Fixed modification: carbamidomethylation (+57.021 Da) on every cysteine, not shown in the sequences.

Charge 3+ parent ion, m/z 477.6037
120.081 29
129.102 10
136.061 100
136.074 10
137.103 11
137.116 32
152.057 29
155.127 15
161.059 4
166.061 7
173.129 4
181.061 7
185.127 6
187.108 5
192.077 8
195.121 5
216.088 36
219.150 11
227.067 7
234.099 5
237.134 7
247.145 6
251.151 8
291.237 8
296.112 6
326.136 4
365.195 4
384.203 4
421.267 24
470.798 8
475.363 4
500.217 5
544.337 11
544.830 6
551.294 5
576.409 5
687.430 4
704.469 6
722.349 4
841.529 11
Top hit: EDVFVHQTAIK(+8)K(+8)
Assignment confidence: confident
Modifications: a heavy SILAC label on K11 and a heavy SILAC label on K12; Formula: C52[13C]12H103N13[15N]4O19; Matched intensity: 37%; Bond coverage: 8 of 11; Neutral mass: 1429.789 Da
Matched peaks: 120.081 imm(F); 137.116 y1-H2O; 155.127 y1; 227.067 b2-H2O; 291.237 y2; 326.136 b3-H2O; 365.195 internal VHQ; 384.203 internal FVH; 421.267 y7²⁺; 470.798 y8²⁺; 475.363 y4; 544.337 y9²⁺; 544.830 y9²⁺+i; 576.409 y5; 704.469 y6; 841.529 y7

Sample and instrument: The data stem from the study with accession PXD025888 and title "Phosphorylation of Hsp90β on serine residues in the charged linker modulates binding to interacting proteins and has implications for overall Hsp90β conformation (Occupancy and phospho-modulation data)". Sampled organism(s): Homo sapiens. Instrument for these spectra: Orbitrap Fusion.